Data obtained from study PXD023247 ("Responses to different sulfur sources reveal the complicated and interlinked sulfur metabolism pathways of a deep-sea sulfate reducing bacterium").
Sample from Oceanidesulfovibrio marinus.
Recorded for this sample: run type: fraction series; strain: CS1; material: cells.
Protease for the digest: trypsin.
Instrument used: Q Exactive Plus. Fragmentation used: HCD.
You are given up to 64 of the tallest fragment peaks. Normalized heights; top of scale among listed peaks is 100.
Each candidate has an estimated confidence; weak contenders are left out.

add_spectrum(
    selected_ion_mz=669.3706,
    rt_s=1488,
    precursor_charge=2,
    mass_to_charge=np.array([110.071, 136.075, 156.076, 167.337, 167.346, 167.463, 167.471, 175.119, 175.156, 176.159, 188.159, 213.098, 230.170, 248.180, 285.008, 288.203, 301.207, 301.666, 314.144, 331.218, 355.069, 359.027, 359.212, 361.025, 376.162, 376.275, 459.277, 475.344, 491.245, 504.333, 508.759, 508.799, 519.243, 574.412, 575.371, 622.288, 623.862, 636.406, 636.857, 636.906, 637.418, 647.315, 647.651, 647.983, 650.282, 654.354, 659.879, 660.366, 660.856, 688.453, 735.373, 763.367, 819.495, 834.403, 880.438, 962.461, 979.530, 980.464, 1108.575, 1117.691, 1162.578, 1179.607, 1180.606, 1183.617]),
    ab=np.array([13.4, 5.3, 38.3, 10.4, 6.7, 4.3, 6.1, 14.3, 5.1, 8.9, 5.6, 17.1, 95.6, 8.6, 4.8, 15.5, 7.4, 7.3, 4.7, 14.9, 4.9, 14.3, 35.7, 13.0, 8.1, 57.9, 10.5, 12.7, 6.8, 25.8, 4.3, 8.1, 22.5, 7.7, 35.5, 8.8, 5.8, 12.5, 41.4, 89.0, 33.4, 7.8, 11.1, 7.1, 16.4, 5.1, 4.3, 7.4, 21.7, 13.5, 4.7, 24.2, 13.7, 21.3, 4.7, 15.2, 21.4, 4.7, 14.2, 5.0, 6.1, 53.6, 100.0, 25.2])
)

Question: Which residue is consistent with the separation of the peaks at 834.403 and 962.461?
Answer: Gap: 128.058 | Match: glutamine (Q) | Residue mass: 128.059

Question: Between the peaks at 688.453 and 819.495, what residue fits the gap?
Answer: Peak-to-peak difference 131.042; matches methionine (M), residue mass 131.040.

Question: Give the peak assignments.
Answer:
* 230.170 = cleaved tag
* 331.218 = a1
* 359.212 = b1
* 376.275 = y1
* 491.245 = a2
* 504.333 = y2
* 519.243 = b2
* 575.371 = y3
* 622.288 = a3
* 650.282 = b3
* 660.366 = precursor-H2O^2+
* 660.856 = precursor-NH3^2+
* 688.453 = y4
* 735.373 = a4
* 763.367 = b4
* 819.495 = y5
* 834.403 = b5
* 962.461 = b6
* 979.530 = y6

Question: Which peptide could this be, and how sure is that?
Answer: [TMT6plex]-EC[Carbamidomethyl]MLAQK[TMT6plex]
P(correct): 99%
Also possible: nothing close

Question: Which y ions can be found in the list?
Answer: y1, y2, y3, y4, y5 and y6.